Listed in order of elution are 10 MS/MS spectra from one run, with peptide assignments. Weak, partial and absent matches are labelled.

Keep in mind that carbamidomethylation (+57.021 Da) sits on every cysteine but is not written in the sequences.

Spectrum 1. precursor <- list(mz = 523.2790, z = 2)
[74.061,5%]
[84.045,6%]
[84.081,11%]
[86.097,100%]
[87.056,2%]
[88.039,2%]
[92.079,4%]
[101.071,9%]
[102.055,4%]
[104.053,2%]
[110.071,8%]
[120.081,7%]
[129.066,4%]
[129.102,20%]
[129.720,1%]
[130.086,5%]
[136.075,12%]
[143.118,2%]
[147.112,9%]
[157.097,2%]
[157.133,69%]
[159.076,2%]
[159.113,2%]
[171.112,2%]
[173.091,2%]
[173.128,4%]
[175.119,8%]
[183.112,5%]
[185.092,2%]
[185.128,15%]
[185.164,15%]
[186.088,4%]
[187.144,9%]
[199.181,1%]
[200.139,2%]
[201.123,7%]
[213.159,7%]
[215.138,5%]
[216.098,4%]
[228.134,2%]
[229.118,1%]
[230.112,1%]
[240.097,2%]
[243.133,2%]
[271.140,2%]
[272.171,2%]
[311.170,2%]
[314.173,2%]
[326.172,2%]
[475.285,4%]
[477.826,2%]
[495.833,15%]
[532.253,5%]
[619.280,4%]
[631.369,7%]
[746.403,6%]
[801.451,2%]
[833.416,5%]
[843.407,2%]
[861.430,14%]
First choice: not identified
Measured neutral mass: 1044.543 Da

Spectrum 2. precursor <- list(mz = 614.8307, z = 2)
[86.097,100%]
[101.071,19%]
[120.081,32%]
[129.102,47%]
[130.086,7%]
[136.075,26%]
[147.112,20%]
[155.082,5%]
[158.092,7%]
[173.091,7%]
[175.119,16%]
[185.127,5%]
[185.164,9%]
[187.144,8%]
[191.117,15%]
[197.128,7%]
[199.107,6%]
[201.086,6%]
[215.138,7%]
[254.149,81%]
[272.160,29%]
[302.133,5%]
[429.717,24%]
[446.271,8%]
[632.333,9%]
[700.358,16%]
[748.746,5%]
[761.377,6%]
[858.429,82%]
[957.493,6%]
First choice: unknown
Measured neutral mass: 1227.647 Da

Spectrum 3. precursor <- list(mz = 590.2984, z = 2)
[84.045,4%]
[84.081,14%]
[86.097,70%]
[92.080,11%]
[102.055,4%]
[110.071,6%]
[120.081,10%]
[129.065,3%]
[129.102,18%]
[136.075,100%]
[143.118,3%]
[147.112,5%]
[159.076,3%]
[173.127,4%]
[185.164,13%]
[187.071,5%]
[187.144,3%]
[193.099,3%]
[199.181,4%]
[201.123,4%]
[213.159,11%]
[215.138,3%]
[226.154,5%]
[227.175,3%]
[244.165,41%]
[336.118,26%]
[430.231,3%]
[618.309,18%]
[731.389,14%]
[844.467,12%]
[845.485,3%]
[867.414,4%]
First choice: STM[+15.9949]ILDNEIK
Estimated confidence: fair
Measured neutral mass: 1178.582 Da
Fragment assignments: 84.045 [imm. E-H2O] | 84.081 [imm. K-NH3] | 86.097 [imm. L/I] | 102.055 [imm. E] | 129.102 [y(1)-H2O] | 147.112 [y(1)] | 336.118 [b(3)] | 618.309 [y(5)] | 731.389 [y(6)] | 844.467 [y(7)]

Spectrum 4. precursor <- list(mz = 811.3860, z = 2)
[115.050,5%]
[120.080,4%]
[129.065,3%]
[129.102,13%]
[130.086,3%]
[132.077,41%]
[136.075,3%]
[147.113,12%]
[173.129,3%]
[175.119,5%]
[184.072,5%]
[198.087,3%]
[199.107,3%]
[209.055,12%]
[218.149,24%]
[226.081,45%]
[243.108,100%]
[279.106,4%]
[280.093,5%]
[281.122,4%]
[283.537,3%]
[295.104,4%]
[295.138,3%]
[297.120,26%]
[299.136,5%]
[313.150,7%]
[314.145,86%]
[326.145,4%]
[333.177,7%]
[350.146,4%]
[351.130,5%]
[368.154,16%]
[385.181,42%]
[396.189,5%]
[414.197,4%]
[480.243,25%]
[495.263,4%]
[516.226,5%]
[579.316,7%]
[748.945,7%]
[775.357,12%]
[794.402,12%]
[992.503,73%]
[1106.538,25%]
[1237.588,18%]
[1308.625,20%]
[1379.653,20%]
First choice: none found
Measured neutral mass: 1620.757 Da

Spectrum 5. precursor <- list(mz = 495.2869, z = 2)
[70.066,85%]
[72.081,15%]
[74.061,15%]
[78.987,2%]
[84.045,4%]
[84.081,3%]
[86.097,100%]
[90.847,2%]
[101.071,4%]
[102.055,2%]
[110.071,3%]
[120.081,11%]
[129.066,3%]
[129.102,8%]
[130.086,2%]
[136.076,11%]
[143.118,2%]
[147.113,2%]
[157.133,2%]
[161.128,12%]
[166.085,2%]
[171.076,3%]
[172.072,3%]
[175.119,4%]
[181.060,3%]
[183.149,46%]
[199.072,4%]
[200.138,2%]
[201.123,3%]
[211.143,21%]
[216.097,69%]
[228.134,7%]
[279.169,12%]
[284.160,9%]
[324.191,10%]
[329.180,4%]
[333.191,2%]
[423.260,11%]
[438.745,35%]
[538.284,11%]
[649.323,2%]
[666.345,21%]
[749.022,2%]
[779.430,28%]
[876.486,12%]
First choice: LPLQDIYK
Estimated confidence: good
PTMs: none
Molecular formula: C47H76N10O13
Monoisotopic mass: 988.5593 Da
Measured neutral mass: 988.559 Da
Residues whose order the peaks leave open: I6-Y7
Fragment assignments: 70.066 [imm. P] | 84.045 [imm. Q-NH3] | 84.081 [imm. K-NH3] | 86.097 [imm. L/I] | 101.071 [imm. Q] | 129.102 [y(1)-H2O] | 130.086 [y(1)-NH3] | 136.076 [imm. Y] | 147.113 [y(1)] | 183.149 [a(2)] | 211.143 [b(2)] | 423.260 [y(3)] | 438.745 [y(7)++] | 538.284 [y(4)] | 649.323 [y(5)-NH3] | 666.345 [y(5)] | 779.430 [y(6)] | 876.486 [y(7)]

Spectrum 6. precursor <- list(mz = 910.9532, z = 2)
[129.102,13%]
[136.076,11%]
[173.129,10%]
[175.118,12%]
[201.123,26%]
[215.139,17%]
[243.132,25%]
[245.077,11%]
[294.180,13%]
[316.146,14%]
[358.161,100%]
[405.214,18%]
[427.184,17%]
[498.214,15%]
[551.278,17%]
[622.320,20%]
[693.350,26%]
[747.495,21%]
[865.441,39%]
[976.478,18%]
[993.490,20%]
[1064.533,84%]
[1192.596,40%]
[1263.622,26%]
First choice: IEDLSAQAQTAAAEQFK
Estimated confidence: firm
PTMs: none
Molecular formula: C78H125N21O29
Monoisotopic mass: 1819.8952 Da
Measured neutral mass: 1819.892 Da
Residues whose order the peaks leave open: I1-E2, L4-S5, T10-A11, E14-Q15, F16-K17
Fragment assignments: 129.102 [y(1)-H2O] | 173.129 [int(LS-CO)] | 201.123 [int(LS)] | 215.139 [a(2)] | 243.132 [b(2)] | 245.077 [int(ED)] | 294.180 [y(2)] | 358.161 [b(3)] | 405.214 [y(3)-NH3] | 551.278 [y(4)] | 622.320 [y(5)] | 693.350 [y(6)] | 865.441 [y(8)] | 976.478 [y(9)-NH3] | 993.490 [y(9)] | 1064.533 [y(10)] | 1192.596 [y(11)] | 1263.622 [y(12)]

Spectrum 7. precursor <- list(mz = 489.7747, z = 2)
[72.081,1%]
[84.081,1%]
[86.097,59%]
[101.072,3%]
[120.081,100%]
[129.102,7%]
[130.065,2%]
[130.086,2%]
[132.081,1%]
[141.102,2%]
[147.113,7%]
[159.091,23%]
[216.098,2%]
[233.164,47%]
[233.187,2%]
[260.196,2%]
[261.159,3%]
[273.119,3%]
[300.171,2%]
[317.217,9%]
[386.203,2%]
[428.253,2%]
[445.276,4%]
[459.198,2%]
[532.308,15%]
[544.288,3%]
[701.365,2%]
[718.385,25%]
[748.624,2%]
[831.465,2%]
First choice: FLWSQGIK
Estimated confidence: firm
PTMs: none
Molecular formula: C48H71N11O11
Monoisotopic mass: 977.5335 Da
Measured neutral mass: 977.535 Da
Residues whose order the peaks leave open: none
Fragment assignments: 84.081 [imm. K-NH3] | 86.097 [imm. L/I] | 101.072 [imm. Q] | 120.081 [imm. F] | 129.102 [y(1)-H2O] | 130.086 [y(1)-NH3] | 147.113 [y(1)] | 159.091 [imm. W] | 216.098 [int(SQ)] | 233.164 [a(2)] | 260.196 [y(2)] | 261.159 [b(2)] | 273.119 [int(SQG)] | 300.171 [int(LW)] | 317.217 [y(3)] | 386.203 [int(SQGI)] | 428.253 [y(4)-NH3] | 445.276 [y(4)] | 459.198 [int(WSQG)] | 532.308 [y(5)] | 701.365 [y(6)-NH3] | 718.385 [y(6)] | 831.465 [y(7)]

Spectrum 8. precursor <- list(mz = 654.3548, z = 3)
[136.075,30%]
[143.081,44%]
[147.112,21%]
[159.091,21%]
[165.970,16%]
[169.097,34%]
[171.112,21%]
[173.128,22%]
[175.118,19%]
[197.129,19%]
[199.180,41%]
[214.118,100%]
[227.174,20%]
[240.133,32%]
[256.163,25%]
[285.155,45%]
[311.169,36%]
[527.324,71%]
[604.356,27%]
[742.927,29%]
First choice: unassigned
Measured neutral mass: 1960.043 Da

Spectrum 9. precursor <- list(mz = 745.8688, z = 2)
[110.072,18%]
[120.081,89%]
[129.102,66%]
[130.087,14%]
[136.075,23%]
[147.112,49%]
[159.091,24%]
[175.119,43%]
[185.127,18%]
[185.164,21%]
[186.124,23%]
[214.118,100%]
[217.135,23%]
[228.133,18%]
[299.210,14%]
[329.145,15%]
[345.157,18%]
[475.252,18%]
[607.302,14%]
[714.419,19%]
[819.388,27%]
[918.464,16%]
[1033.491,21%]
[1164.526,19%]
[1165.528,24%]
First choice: GGVIMDVMNVEQAK
Estimated confidence: firm
PTMs: none
Molecular formula: C62H107N17O21S2
Monoisotopic mass: 1489.7269 Da
Measured neutral mass: 1489.723 Da
Residues whose order the peaks leave open: G1-V3, M8-V10, E11-A13
Fragment assignments: 129.102 [y(1)-H2O] | 130.087 [y(1)-NH3] | 147.112 [y(1)] | 186.124 [a(3)] | 214.118 [b(3)] | 329.145 [int(EQA)] | 345.157 [int(VMN)] | 475.252 [y(4)] | 819.388 [y(7)] | 918.464 [y(8)] | 1033.491 [y(9)] | 1164.526 [y(10)] | 1165.528 [y(10) isotope]

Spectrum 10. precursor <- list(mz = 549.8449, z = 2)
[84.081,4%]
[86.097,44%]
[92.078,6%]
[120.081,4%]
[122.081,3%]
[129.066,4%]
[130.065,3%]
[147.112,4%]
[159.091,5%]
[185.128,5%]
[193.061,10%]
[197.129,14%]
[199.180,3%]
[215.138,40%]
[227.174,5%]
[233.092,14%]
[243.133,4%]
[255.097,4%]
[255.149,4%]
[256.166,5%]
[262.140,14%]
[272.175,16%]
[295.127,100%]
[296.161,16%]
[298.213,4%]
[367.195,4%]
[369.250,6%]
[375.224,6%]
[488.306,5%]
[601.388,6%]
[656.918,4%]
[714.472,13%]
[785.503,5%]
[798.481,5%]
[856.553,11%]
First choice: EIAALLLIDK
Estimated confidence: good
PTMs: none
Molecular formula: C51H91N11O15
Monoisotopic mass: 1097.6696 Da
Measured neutral mass: 1097.675 Da
Residues whose order the peaks leave open: E1-I2
Fragment assignments: 84.081 [imm. K-NH3] | 86.097 [imm. L/I] | 147.112 [y(1)] | 185.128 [int(IA)] | 199.180 [int(LL-CO)] | 215.138 [a(2)] | 227.174 [int(LL)] | 243.133 [b(2)] | 256.166 [int(IAA)] | 262.140 [y(2)] | 296.161 [b(3)-H2O] | 298.213 [int(ALL)] | 367.195 [b(4)-H2O] | 369.250 [int(IAAL)] | 375.224 [y(3)] | 488.306 [y(4)] | 601.388 [y(5)] | 714.472 [y(6)] | 785.503 [y(7)] | 856.553 [y(8)]

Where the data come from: Shipboard incubation experiments with natural coastal Antarctic phytoplankton communities tested whether zinc, iron and vitamin B12 limit growth. Seawater was amended with iron, zinc, B12, combinations, or the iron chelator desferrioxamine B, and the biomass was analysed by metaproteomics to detect zinc and iron stress proteins. Experimental condition: organism: marine phytoplankton community (marine metagenome); material: seawater particulate biomass on GFF filter; setting: coastal Antarctic surface ocean, shipboard incubation; treatment: iron + zinc. Proteins were digested with trypsin. The instrument used was Orbitrap Fusion.